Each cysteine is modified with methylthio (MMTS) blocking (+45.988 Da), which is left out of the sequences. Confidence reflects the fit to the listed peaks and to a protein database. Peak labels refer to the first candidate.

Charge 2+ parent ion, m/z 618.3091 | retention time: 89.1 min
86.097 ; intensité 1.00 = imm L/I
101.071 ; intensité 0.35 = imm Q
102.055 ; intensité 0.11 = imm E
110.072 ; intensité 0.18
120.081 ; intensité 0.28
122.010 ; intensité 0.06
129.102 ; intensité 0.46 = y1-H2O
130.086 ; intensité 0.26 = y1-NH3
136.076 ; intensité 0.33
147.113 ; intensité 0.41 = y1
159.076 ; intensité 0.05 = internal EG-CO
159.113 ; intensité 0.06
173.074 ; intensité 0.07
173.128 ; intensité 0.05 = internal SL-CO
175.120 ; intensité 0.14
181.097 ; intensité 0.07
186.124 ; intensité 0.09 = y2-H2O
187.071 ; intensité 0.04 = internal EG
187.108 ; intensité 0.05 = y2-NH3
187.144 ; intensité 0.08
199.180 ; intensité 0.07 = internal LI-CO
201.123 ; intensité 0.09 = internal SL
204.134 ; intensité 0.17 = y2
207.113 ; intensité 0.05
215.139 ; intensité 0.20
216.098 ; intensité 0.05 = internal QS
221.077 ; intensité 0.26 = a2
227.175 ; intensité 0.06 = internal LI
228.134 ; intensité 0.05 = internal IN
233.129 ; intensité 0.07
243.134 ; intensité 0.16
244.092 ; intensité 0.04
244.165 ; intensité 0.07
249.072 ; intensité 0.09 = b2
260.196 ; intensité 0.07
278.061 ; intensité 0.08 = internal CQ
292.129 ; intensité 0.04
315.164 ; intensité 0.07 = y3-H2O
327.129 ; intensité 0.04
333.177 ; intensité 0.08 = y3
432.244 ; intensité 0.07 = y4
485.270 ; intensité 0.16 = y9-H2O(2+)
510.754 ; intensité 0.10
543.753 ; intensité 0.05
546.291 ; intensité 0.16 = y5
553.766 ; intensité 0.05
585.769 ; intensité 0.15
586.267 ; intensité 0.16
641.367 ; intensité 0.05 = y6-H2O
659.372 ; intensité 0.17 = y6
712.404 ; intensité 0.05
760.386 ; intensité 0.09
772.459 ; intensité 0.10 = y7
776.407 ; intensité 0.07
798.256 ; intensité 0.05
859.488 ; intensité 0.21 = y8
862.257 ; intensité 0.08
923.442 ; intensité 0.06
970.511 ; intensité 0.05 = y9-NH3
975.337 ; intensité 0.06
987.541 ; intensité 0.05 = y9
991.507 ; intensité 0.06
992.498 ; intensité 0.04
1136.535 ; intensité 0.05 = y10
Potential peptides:
* VCQSLINVEGK | very strong
Elemental formula: C51H90N14O17S2 | Error: -1.1 ppm | Matched intensity: 62% | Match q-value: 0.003 | Protein: Type 1 phosphatidylinositol 4,5-bisphosphate 4-phosphatase (PIP4P1, Q86T03) | Species: Homo sapiens | Neutral mass: 1234.604 Da | Order not shown by the fragments: none

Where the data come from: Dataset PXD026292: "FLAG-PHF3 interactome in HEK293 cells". Sampled organism(s): Homo sapiens. Sample conditions: strain: HEK293T; material: cells (anti-FLAG immunoprecipitate); time: 48 h after transfection. The digesting enzyme was trypsin. Which instrument and fragmentation? Q Exactive and HCD.